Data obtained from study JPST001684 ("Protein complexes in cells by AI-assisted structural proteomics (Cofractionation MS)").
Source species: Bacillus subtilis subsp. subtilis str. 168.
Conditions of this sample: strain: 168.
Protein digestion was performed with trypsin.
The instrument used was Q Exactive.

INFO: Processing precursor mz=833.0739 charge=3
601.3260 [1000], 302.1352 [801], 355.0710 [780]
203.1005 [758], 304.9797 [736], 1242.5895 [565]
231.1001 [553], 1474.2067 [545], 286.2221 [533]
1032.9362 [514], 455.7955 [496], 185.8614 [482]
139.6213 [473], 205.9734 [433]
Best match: TEAAEALENVNLPDDAKDPEISR - 60%
Measured neutral mass: 2496.200 Da
Ion assignments:
601.3260 [1000] "y5+", 302.1352 [801] "b3+", 355.0710 [780] "unknown"
203.1005 [758] "a2+", 304.9797 [736] "unknown", 1242.5895 [565] "y11+"
231.1001 [553] "b2+", 1474.2067 [545] "unknown", 286.2221 [533] "unknown"
1032.9362 [514] "unknown", 455.7955 [496] "unknown", 185.8614 [482] "unknown"
139.6213 [473] "unknown", 205.9734 [433] "unknown"